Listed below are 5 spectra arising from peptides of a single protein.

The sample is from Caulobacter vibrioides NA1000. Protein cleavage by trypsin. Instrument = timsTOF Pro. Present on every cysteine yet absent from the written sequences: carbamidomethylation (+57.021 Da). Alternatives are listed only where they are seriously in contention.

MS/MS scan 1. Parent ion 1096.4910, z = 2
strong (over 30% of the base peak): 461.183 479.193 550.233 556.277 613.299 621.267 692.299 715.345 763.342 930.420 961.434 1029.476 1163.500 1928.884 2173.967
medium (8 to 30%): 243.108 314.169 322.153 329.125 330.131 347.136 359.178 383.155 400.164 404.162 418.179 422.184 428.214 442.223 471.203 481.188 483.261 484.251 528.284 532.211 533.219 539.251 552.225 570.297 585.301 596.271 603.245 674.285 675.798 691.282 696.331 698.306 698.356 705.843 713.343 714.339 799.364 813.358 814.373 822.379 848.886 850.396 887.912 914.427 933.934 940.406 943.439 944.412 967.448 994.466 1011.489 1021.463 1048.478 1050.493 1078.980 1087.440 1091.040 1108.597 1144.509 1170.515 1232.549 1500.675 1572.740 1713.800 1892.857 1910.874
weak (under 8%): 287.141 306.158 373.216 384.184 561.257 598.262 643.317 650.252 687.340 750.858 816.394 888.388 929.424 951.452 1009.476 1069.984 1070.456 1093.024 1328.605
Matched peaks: 621.267: y_7, 479.193: y_5, 550.233: y_6, 692.299: y_8, 961.434: y_11, 1163.500: y_13, 763.342: y_9, 613.299: b_6, 1029.476: b_10, 556.277: b_5, 930.420: b_9, 1928.884: b_21, 461.183: y_5-H2O, 1910.874: b_21-H2O, 1048.478: y_12, 1713.800: b_18, 404.162: y_4-H2O, 674.285: y_8-H2O, 1144.509: b_11, 696.331: b_7-H2O, 314.169: b_3, 428.214: b_4, 1500.675: b_15, 347.136: y_3-H2O, 330.131: internal DVD, 539.251: b_5-NH3, 714.339: b_7, 596.271: b_6-NH3, 1011.489: b_10-H2O, 243.108: internal NQ, 585.301: a_6, 944.412: y_11-NH3, 532.211: y_6-H2O, 603.245: y_7-H2O, 943.439: y_11-H2O, 1328.605: b_13
Suggested sequence: VDVNQGTTDVDSPTAAAAGGTMN
Chance of being right: 0.99
Also possible: -

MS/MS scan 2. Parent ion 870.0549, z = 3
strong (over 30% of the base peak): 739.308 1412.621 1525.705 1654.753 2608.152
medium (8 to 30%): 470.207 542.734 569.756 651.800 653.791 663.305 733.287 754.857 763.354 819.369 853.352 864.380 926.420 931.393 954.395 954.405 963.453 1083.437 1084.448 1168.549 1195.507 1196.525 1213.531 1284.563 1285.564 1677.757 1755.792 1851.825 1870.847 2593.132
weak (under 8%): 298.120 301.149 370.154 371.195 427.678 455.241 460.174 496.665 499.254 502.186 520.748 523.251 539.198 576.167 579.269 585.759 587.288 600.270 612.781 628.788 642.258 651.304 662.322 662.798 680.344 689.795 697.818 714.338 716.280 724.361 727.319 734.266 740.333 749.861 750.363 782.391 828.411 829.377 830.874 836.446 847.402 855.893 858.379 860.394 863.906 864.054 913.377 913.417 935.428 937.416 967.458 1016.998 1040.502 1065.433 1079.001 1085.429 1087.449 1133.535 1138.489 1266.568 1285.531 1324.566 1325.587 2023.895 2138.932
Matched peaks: 2608.152: precursor, 739.308: y_6, 1412.621: b_14, 1525.705: b_15, 1654.753: b_16, 763.354: b_15²⁺, 1196.525: y_10, 954.395: y_8, 931.393: b_8, 1851.825: b_18-H2O, 853.352: y_7, 1755.792: b_17, 1084.448: y_9 13C, 1285.564: b_13 13C, 864.380: precursor-NH3³⁺, 1083.437: y_9, 1284.563: b_13, 1195.507: b_12-H2O, 1213.531: b_12, 1677.757: y_16, 470.207: y_3, 733.287: b_6, 926.420: b_18-H2O²⁺, 569.756: b_11-H2O²⁺, 653.791: y_11-H2O²⁺, 819.369: b_16-NH3²⁺, 754.857: b_15-NH3²⁺, 642.258: y_5, 935.428: b_18²⁺, 1065.433: y_9-H2O, 2138.932: b_21, 689.795: y_12-NH3²⁺, 1266.568: b_13-H2O, 2023.895: b_20, 697.818: b_14-H2O²⁺, 716.280: b_6-NH3, 864.054: precursor-H2O³⁺, 371.195: internal QIE, 1324.566: y_11, 913.377: b_8-H2O, 370.154: y_6²⁺, 830.874: y_16-NH3²⁺, 662.798: y_11²⁺, 1138.489: b_11-H2O
Suggested sequence: EDTCARPTPGAGAQIETNPGN(+0.98)CYK
Chance of being right: 0.98
Also possible: -

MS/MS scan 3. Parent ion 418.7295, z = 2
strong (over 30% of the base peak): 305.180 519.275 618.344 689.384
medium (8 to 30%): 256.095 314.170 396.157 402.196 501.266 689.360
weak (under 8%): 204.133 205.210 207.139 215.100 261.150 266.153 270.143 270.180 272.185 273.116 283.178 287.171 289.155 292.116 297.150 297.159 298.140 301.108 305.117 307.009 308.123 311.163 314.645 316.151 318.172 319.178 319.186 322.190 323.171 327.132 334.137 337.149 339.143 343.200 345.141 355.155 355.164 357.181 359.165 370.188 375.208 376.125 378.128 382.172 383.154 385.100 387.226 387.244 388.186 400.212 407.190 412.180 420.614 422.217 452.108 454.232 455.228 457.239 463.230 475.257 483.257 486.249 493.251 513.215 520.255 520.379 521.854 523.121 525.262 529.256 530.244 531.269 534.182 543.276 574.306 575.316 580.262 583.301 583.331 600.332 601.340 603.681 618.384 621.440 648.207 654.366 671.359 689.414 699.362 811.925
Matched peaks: 618.344: y_6, 305.180: y_3, 519.275: y_5, 689.384: y_7, 501.266: y_5-H2O, 402.196: y_4-H2O, 314.170: internal VVD, 298.140: internal VDT-H2O, 270.180: internal AVV, 316.151: internal VDT, 287.171: y_3-H2O, 671.359: y_7-H2O, 204.133: y_2, 600.332: y_6-H2O, 215.100: internal VD
Suggested sequence: FAVVDTGK
Chance of being right: 0.98
Also possible: -

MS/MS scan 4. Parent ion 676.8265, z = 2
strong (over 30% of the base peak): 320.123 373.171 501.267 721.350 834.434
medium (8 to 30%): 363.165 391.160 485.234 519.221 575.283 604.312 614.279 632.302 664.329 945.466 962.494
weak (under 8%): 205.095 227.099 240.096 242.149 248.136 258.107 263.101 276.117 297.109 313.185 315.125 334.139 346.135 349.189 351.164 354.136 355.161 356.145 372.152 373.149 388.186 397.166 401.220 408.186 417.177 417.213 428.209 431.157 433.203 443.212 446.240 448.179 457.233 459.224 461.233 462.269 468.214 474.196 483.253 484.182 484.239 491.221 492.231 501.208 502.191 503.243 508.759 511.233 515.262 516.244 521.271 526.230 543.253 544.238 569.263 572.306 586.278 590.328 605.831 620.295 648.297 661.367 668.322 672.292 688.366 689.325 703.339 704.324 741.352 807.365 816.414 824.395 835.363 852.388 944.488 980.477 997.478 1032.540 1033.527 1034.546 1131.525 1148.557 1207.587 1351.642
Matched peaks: 721.350: y_6, 373.171: y_3, 834.434: y_7, 320.123: b_3, 501.267: y_4, 391.160: b_4, 632.302: b_6, 962.494: y_8, 519.221: b_5, 664.329: y_5, 945.466: y_8-NH3, 604.312: a_6, 363.165: a_4, 944.488: y_8-H2O, 689.325: b_7, 1148.557: y_10, 501.208: b_5-H2O, 852.388: b_8, 462.269: internal LGYK, 1033.527: y_9, 703.339: y_6-H2O, 1131.525: y_10-NH3, 263.101: internal FD, 355.161: y_3-H2O, 672.292: b_7-NH3, 334.139: internal FDA, 502.191: b_5-NH3, 491.221: a_5, 980.477: b_9, 258.107: y_2-H2O, 373.149: b_4-H2O, 824.395: a_8, 835.363: b_8-NH3, 356.145: y_3-NH3, 242.149: internal QL, 349.189: internal GYK, 276.117: y_2, 704.324: y_6-NH3, 313.185: internal AQL, 483.253: y_4-H2O, 205.095: b_2, 446.240: internal GYKP, 484.239: y_4-NH3, 508.759: y_9-NH3²⁺
Suggested sequence: GFDAQLGYKPEQ
Chance of being right: 0.99
Also possible: -

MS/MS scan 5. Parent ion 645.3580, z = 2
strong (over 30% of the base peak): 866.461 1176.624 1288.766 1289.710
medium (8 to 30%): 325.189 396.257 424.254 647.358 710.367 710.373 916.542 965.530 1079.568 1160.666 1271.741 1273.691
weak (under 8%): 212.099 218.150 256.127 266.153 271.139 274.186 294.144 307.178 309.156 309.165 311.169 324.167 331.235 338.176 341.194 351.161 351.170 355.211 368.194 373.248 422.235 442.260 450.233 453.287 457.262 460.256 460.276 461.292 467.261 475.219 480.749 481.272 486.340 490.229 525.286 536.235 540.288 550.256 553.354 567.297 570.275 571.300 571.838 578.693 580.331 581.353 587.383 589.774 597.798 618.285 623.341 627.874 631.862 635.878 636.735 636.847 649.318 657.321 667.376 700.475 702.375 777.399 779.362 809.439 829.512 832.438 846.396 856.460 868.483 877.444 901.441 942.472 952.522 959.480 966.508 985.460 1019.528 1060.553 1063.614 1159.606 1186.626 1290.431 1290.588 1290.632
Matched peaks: 1289.710: precursor, 1176.624: y_11, 866.461: y_8, 1079.568: y_10, 965.530: y_9, 710.373: y_6, 396.257: a_4, 424.254: b_4, 325.189: b_3, 311.169: internal PNV, 467.261: internal PNVGV, 809.439: y_7, 1159.606: y_11-NH3, 959.480: b_9, 331.235: y_3, 623.341: y_5, 636.847: precursor-NH3²⁺, 218.150: y_2, 460.276: y_4, 442.260: y_4-H2O, 481.272: b_5, 540.288: y_10²⁺, 368.194: internal PNVG, 667.376: b_7, 307.178: b_3-H2O, 271.139: internal NVG
Suggested sequence: LPNVGVSYELAK
Chance of being right: 0.99
Also possible: -

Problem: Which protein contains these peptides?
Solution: TonB-dependent receptor (CCNA_00210, A0A0H3C4Q2).

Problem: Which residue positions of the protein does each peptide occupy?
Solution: VDVNQGTTDVDSPTAAAAGGTMN (142-164), FAVVDTGK (191-198), EDTCARPTPGAGAQIETNPGNCYK (276-299), LPNVGVSYELAK (553-564), GFDAQLGYKPEQ (649-660).

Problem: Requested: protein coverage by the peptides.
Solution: 10%, that is 79 of 803 residues.